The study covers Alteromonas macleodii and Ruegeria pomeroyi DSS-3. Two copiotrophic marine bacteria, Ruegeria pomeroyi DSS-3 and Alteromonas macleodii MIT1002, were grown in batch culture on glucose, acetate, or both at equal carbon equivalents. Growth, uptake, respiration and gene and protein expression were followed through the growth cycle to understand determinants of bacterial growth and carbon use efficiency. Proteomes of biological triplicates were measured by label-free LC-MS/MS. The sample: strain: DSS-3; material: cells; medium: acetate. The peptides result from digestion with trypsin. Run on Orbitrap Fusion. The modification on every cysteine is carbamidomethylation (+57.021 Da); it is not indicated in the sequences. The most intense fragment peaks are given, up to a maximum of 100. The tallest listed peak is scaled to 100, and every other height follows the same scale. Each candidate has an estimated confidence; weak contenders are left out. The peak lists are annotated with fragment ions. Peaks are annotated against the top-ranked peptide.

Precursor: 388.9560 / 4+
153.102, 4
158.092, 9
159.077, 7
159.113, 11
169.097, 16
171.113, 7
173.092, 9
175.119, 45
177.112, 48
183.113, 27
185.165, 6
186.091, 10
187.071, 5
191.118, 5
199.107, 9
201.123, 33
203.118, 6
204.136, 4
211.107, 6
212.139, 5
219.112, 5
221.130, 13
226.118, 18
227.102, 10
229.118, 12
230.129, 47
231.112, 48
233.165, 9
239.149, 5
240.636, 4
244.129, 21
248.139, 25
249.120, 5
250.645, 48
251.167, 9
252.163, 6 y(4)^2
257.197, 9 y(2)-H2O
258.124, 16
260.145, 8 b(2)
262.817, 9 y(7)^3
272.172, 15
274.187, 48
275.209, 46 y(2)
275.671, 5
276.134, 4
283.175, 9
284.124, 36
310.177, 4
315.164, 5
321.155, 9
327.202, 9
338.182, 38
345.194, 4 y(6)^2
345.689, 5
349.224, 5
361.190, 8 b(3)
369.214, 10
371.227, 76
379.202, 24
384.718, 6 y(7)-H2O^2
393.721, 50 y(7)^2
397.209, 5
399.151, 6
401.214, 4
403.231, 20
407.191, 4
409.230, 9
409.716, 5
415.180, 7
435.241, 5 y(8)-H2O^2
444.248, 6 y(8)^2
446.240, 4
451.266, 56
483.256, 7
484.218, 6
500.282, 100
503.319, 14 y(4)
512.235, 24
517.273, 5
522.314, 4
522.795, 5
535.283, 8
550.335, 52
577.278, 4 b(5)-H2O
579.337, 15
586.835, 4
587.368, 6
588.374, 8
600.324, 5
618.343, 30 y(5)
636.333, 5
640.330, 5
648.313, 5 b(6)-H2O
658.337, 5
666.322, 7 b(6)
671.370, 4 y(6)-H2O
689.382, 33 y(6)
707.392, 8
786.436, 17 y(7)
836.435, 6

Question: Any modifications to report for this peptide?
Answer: The answer is no.

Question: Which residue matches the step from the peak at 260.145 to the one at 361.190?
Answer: A difference of 101.045 is observed; it matches threonine (T), residue mass 101.048.

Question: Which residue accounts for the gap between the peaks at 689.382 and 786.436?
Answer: They sit 97.054 apart, and that matches proline (P) (residue mass 97.053).

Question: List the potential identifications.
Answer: MKTFSATPADIDKK
Probability: 99%
Alternatives: n/a

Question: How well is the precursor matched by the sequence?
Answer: Against the calculated m/z of 388.9564, the error is -1.1 ppm.

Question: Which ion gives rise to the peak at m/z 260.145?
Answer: That's b(2) at m/z 260.145, in other words the first 2 residues (MK), charge 1+.